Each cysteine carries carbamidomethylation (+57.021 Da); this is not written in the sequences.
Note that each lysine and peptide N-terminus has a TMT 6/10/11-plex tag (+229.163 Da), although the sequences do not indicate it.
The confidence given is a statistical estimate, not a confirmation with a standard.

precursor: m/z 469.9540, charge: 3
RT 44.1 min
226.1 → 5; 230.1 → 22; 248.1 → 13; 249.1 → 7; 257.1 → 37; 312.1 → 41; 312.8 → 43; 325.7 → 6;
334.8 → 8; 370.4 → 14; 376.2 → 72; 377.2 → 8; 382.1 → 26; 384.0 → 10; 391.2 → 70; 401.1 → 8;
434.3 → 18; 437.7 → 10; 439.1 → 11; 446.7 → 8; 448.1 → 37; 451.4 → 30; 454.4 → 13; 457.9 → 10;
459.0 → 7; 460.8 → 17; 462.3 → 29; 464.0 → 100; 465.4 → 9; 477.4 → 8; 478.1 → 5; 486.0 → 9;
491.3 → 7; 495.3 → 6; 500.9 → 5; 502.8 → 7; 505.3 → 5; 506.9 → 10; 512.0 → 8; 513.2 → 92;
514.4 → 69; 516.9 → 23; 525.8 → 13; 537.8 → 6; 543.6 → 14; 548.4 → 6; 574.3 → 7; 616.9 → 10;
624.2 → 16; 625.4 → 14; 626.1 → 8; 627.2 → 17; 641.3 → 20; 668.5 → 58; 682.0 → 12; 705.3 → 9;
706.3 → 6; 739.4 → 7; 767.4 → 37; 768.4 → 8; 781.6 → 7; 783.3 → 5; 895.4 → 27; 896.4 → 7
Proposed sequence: GNLPGVQHK (0.99)
Mass error: +0.1 ppm | Explained intensity: 39% | Bond coverage: 5 of 8 | Protein match: Prolyl 4-hydroxylase subunit alpha-1 (P4ha1, Q60715) | Position in protein: 151-159 | Order not fixed by the main ion series: G1-N2, L3-G5
Explained peaks:
257.1: y2++
325.7: b5-H2O++
334.8: b5++
376.2: y1
377.2: y1 M+1
401.1: b2
448.1: b7++ or y6++
464.0: prec-H2O+++
513.2: y2
516.9: b8++
641.3: y3
767.4: b6
768.4: b6 M+1
895.4: b7
896.4: b7 M+1

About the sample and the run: The study's record names Homo sapiens and Mus musculus. Proteins were subjected to digestion with trypsin. The technique used to fragment the peptides was CID. Low-resolution MS/MS; allow 0.5 m/z on fragment masses.